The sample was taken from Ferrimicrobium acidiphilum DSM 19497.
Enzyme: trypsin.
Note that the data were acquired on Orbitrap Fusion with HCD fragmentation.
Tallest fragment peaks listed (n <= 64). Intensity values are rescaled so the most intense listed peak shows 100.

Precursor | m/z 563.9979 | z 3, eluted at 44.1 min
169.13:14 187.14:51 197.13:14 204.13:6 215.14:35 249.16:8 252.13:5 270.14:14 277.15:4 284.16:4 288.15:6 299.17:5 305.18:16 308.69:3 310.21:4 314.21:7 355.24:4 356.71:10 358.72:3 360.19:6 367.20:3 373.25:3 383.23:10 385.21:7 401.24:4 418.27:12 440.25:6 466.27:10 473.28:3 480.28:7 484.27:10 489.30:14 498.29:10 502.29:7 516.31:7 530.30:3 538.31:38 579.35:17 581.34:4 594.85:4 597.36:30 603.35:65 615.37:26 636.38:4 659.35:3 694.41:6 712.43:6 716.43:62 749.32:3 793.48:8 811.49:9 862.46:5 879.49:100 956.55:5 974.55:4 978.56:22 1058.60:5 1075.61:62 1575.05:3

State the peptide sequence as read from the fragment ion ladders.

Neutral precursor mass: 1688.972 Da, from m/z 563.9979 at charge 3+.

Starting from water plus a proton (19.018), the y series reads from the C-terminus:
y2 204.13: +185.11 = possibly G + K (order not shown)
y3 305.18: +101.05 = T
y4 418.27: +113.09 = L/I
y5 489.30: +71.03 = A
y6 603.35: +114.05 = N
y7 716.43: +113.08 = L/I
y8 879.49: +163.06 = Y
y9 978.56: +99.07 = V
y10 1075.61: +97.05 = P
Last y ion to whole peptide (MH+): 614.37 = a gap (residues unknown)

b ladder as read from the N-terminus, with a proton (1.007) as the base:
b2 215.14: +214.13 = possibly L/I + T (order not shown)
b3 314.21: +99.07 = V
b4 401.24: +87.03 = S
b5 502.29: +101.05 = T
b6 615.37: +113.08 = L/I
b7 712.43: +97.06 = P
b8 811.49: +99.06 = V
b9 974.55: +163.06 = Y

Result: <gap 214.13>VSTLPVYLNALT<gap 185.11>, incomplete where a mass is shown. L stands for leucine or isoleucine, which have the same mass.

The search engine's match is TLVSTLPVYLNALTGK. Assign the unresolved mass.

214.13 = TL (calculated 214.132)
185.11 = GK (calculated 185.116)
Peptide mass: 1688.971 Da (calculated).

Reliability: 0.99
Fragment annotation: 187.14 [a2], 197.13 [b2-H2O], 204.13 [y2], 215.14 [b2], 249.16 [int. YL-CO], 277.15 [int. YL], 288.15 [y3-NH3], 299.17 [int. LNA], 305.18 [y3], 310.21 [int. LPV], 314.21 [b3], 358.72 [y7++], 360.19 [int. PVY], 383.23 [b4-H2O], 401.24 [b4], 418.27 [y4], 440.25 [y8++], 484.27 [b5-H2O], 489.30 [y5], 502.29 [b5], 538.31 [y10++], 594.85 [y11++], 597.36 [b6-H2O], 603.35 [y6], 615.37 [b6], 636.38 [y12-H2O++], 694.41 [b7-H2O], 712.43 [b7], 716.43 [y7], 793.48 [b8-H2O], 811.49 [b8], 862.46 [y8-NH3], 879.49 [y8], 956.55 [b9-H2O], 974.55 [b9], 978.56 [y9], 1075.61 [y10]